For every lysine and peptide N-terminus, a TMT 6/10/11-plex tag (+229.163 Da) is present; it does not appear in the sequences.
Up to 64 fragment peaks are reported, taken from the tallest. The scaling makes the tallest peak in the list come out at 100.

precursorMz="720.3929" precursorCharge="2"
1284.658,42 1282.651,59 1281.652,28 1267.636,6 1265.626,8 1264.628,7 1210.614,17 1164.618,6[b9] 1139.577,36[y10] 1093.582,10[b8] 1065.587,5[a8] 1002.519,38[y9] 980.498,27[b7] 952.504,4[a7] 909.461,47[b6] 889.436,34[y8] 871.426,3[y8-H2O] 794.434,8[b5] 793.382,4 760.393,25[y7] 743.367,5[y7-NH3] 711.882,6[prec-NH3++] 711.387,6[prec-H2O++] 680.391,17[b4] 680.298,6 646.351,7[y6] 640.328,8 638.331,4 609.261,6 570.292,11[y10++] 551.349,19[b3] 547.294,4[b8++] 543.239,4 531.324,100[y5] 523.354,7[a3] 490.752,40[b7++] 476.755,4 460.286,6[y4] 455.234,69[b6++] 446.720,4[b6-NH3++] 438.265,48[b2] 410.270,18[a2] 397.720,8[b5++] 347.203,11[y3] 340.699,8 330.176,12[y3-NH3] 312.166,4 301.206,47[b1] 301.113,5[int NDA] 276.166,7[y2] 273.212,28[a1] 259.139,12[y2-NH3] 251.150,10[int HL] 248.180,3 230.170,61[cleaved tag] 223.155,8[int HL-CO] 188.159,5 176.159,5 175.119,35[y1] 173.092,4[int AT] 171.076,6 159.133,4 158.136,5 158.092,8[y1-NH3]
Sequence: AHLENDAIATR (99%)
Modified residues: only the fixed ones
Theoretical neutral mass: 1438.7731 Da
Explained intensity: 78%
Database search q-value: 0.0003
Source protein: Dolichyl-phosphate beta-glucosyltransferase (wol, Q9VLQ1)
Residues: 199-209
Taxon: Drosophila melanogaster
Measured neutral mass: 1438.771 Da

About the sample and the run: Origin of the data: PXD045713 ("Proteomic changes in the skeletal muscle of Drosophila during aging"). The sample is from Drosophila melanogaster. The sample: run type: fraction series; strain: w1118; material: thorax (skeletal muscle), male; mixed conditions: age 1 week and 8 weeks; fraction: 4. Proteolysis: trypsin. Acquisition details: instrument Orbitrap Fusion, fragmentation HCD.